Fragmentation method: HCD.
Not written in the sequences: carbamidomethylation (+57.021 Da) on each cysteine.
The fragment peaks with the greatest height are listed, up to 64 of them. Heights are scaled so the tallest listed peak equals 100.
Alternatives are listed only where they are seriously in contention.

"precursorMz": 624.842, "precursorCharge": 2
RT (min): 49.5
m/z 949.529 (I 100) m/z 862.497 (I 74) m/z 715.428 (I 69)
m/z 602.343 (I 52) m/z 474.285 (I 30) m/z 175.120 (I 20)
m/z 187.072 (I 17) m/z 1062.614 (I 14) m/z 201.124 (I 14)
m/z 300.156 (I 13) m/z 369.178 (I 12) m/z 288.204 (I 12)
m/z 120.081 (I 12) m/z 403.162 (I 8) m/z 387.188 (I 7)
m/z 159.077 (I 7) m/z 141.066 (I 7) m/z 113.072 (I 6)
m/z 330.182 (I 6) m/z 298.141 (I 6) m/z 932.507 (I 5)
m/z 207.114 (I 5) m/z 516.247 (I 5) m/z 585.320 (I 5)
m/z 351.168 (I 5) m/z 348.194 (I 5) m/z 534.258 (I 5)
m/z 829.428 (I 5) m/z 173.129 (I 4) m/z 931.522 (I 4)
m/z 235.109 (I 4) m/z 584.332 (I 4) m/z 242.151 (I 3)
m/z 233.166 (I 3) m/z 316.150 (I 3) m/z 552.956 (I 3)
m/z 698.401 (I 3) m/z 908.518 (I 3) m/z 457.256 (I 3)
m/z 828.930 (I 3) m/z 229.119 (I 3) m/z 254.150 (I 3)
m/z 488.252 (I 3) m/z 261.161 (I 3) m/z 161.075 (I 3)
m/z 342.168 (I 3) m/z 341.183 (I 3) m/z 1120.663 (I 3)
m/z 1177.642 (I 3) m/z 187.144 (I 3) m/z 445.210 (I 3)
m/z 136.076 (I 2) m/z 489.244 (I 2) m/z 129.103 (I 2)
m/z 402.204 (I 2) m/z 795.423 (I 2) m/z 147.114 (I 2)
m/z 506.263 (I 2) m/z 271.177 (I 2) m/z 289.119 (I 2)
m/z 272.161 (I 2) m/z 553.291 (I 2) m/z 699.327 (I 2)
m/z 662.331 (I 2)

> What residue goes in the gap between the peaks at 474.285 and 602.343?
The spacing comes out at 128.058. That corresponds to glutamine (Q), residue mass 128.059.

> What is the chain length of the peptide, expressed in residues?
It contains 10 residues.

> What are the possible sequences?
ADLSFLQWIR
Certainty: 99%

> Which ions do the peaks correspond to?
y(1)+ +R = 175.12, y(2)+ +I = 288.20, y(3)+ +W = 474.29, y(4)+ +Q = 602.34, y(5)+ +L = 715.43, y(6)+ +F = 862.50, y(7)+ +S = 949.53, y(8)+ +L = 1062.61, y(9)+ +D = 1177.64, b(2)+ +AD = 187.07, b(3)+ +L = 300.16, b(4)+ +S = 387.19, b(5)+ +F = 534.26, y(2)-NH3+ = 271.18, y(3)-NH3+ = 457.26, y(4)-H2O+ = 584.33, y(4)-NH3+ = 585.32, y(5)-NH3+ = 698.40, y(7)-H2O+ = 931.52, y(7)-NH3+ = 932.51, b(4)-H2O+ = 369.18, b(5)-H2O+ = 516.25, a(2)+ = 159.08, a(3)+ = 272.16, a(5)+ = 506.26, int. LS-CO = 173.13, int. LS = 201.12, int. SF-CO = 207.11, int. DL = 229.12, int. FL-CO = 233.17, int. SF = 235.11, int. LQ = 242.15, int. FL = 261.16, int. DLS-H2O = 298.14, int. DLS = 316.15, int. LSF-H2O = 330.18, int. LSF = 348.19, imm(F) = 120.08

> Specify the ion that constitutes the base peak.
The peak at m/z 949.529 is the ion y(7)+, which here means the last 7 residues (SFLQWIR), charge 1+.

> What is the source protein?
Receptor tyrosine-protein kinase erbB-3 (ERBB3, P21860), residues 72 to 81.

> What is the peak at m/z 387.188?
m/z 387.188 is identified as b(4)+, representing the first 4 residues (ADLS), charge 1+.

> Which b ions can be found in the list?
b2, b3, b4 and b5.